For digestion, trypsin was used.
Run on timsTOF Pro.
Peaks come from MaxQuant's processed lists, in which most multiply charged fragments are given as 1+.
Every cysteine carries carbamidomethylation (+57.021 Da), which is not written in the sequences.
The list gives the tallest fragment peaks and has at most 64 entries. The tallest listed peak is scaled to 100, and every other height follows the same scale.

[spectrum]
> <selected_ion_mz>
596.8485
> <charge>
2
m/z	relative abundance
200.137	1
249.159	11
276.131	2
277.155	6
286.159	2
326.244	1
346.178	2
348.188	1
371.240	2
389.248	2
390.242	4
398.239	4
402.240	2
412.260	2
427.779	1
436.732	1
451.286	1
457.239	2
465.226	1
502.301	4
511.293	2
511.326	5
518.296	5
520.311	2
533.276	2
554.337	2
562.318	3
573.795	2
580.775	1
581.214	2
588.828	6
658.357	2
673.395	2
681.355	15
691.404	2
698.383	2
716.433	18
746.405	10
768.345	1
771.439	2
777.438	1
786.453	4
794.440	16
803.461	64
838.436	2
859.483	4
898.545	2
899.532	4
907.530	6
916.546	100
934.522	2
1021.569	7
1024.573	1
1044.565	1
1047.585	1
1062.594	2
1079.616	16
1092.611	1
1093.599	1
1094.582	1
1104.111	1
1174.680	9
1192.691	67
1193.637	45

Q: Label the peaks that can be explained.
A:
y7: 916.546
parent: 1192.691
y6: 803.461
y5: 716.433
y8: 1079.616
a2: 249.159
b2: 277.155
y7-NH3: 899.532
b3: 390.242
y4: 502.301
b5: 691.404
b5-H2O: 673.395
y7-H2O: 898.545
y6++: 402.240
internal K(hib)NQ: 457.239
y8-NH3: 1062.594

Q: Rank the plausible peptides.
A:
#1 LYLSK(hib)NQLK: fairly high, 90%

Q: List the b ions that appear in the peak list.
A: b2, b3 and b5.